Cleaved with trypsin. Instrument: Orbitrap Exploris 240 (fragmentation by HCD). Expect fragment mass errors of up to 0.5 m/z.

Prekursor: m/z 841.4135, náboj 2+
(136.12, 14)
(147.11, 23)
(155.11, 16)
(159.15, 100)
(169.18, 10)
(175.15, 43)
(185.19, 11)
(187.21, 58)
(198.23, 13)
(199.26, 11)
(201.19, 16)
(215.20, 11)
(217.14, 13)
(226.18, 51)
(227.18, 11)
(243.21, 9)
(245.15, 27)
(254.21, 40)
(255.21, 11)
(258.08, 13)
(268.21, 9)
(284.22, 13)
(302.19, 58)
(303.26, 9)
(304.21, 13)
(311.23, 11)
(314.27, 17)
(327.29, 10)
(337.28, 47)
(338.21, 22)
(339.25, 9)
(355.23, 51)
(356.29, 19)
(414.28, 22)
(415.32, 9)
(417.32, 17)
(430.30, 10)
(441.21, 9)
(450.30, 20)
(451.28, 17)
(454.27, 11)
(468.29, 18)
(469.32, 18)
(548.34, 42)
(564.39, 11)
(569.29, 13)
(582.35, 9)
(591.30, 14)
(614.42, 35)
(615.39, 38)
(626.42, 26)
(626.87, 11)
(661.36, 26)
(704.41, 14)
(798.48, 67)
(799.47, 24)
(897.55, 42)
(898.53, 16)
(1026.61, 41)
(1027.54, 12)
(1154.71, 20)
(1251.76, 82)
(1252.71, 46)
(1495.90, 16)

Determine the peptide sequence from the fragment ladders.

Neutral precursor mass: 1680.812 Da, from m/z 841.4135 at charge 2+.

The y ions, taken from the C-terminus, build up from water plus a proton (19.018):
y1 175.15: +156.13 = R
y2 304.21: +129.06 = E
y3 417.32: +113.11 = L/I
y4 548.34: +131.02 = M
y5 661.36: +113.02 = L/I
y6 798.48: +137.12 = H
y7 897.55: +99.07 = V
y8 1026.61: +129.06 = E
y9 1154.71: +128.10 = K/Q
y10 1251.76: +97.05 = P
y12 1495.90: +244.14 = maybe D + E, or F + P, or L/I + M, or M(+15.99) + P; order not shown
Remaining mass between the last y ion and MH+: 185.92 = maybe W, or A + D, or E + G, or S + V; order not shown

Reading from the N-terminal end, the b series starts at a proton (1.007):
b 187.21: +186.20 = maybe W, or A + D, or E + G, or S + V; order not shown
b 302.19: +114.98 = D

Given the precursor mass, the b ion at 302.19 and the y ion at 1251.76 break bonds that are 128.88 apart: E

The steps fix {186.20}DEP(K/Q)EVHLMLER, where a mass stands for residues that they leave open. Mass does not tell L from I, so L stands for either.

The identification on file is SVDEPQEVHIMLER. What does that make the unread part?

The gap of 186.20 is SV, calculated 186.100.
The whole peptide comes to 1680.814 Da, against 1680.812 measured.

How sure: firm
Peak annotations: {"159.15": "a2", "169.18": "b2-H2O", "175.15": "y1", "187.21": "b2", "284.22": "b3-H2O", "302.19": "b3", "304.21": "y2", "417.32": "y3", "548.34": "y4", "626.42": "y10++", "661.36": "y5", "798.48": "y6", "799.47": "y6 13C", "897.55": "y7", "898.53": "y7 13C", "1026.61": "y8", "1027.54": "y8 13C", "1154.71": "y9", "1251.76": "y10", "1252.71": "y10 13C", "1495.90": "y12"}